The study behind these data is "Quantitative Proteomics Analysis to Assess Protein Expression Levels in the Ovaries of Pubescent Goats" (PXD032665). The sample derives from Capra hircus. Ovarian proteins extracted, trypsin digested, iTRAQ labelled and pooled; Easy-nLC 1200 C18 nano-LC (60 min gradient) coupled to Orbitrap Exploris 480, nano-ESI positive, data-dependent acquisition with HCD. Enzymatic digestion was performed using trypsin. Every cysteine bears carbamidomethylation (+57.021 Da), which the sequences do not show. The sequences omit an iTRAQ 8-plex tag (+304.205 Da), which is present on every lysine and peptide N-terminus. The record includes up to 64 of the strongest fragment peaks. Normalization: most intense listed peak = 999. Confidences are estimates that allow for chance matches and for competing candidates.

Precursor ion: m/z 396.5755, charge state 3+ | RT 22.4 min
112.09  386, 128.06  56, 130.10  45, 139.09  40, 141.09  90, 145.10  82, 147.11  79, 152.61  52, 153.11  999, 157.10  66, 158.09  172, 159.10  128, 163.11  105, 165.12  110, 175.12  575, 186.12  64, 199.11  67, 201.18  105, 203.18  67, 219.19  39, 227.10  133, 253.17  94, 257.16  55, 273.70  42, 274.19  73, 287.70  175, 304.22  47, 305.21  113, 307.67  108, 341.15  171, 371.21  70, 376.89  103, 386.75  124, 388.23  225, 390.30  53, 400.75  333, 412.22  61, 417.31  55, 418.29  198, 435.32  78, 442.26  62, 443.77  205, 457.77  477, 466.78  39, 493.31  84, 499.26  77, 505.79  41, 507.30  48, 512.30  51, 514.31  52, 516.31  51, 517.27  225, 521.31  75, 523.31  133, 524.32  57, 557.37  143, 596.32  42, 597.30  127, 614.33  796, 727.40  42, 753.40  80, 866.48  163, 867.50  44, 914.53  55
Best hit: LRPENVR, very high
Modified residues: only the fixed ones | Theoretical neutral mass: 1186.7089 Da | Intensity explained: 55% | Cleavages seen: 6 of 6 | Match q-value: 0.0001 | Source protein: Insulin-degrading enzyme (IDE, A0A452EWG8) | Observed mass: 1186.705 Da | Stretches of unproven order: none
Annotated peaks: 112.09 -> Imm-R-NH3, 158.09 -> y1-NH3+, 175.12 -> y1+, 199.11 -> PE-CO internal, 227.10 -> PE internal, 257.16 -> y2-NH3+, 274.19 -> y2+, 287.70 -> b2++, 307.67 -> y5++, 341.15 -> PEN internal, 371.21 -> y3-NH3+, 388.23 -> y3+, 390.30 -> a1+, 400.75 -> b4++, 418.29 -> b1+, 457.77 -> b5++, 499.26 -> y4-H2O+, 507.30 -> b6++, 517.27 -> y4+, 557.37 -> b2-NH3+, 596.32 -> y5-H2O+, 597.30 -> y5-NH3+, 614.33 -> y5+, 753.40 -> y6-NH3+, 914.53 -> b5+